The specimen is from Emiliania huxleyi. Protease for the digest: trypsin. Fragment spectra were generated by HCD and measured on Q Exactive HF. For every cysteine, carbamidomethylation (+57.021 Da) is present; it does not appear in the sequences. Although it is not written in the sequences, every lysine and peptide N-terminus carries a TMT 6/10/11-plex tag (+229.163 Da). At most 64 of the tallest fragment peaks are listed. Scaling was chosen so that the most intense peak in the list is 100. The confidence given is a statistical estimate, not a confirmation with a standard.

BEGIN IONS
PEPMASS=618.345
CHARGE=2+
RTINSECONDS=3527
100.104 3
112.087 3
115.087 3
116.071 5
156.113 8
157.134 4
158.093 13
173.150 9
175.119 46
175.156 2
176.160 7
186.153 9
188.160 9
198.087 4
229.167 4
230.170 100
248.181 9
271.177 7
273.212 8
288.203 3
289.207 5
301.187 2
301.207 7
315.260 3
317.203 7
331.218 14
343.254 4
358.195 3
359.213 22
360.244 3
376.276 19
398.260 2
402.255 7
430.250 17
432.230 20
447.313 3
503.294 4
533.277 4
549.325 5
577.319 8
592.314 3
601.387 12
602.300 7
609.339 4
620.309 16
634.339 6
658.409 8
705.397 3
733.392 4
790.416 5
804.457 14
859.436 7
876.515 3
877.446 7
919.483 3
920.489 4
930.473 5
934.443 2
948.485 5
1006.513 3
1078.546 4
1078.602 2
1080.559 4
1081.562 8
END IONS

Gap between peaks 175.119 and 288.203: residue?
Here the gap is 113.084, a match for leucine or isoleucine (L/I) with its residue mass of 113.084.

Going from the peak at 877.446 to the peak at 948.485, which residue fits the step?
For a gap of 71.039, the match is alanine (A), with residue mass 71.037.

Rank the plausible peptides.
* SDTSIGSALR (99%)

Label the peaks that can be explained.
m/z 230.170: whole tag
m/z 175.119: y_1
m/z 432.230: b_2
m/z 620.309: b_4
m/z 804.457: y_8
m/z 158.093: y_1-17
m/z 602.300: b_4-18
m/z 877.446: b_7
m/z 271.177: y_2-17
m/z 317.203: b_1
m/z 859.436: b_7-18
m/z 948.485: b_8
m/z 790.416: b_6
m/z 289.207: a_1
m/z 930.473: b_8-18
m/z 609.339: prec-18^2
m/z 920.489: a_8
m/z 733.392: b_5
m/z 533.277: b_3
m/z 503.294: y_5
m/z 919.483: y_9
m/z 705.397: a_5
m/z 592.314: a_4
m/z 112.087: immonium R-17
m/z 288.203: y_2
Apparently also in the isolation window: EAFGPGAK, 2+, precursor 617.86. Ions: y_1 376.276, b_2 430.250, y_2 447.313, b_3 577.319, y_4 601.387, b_4 634.339, y_5 658.409, y_7 876.515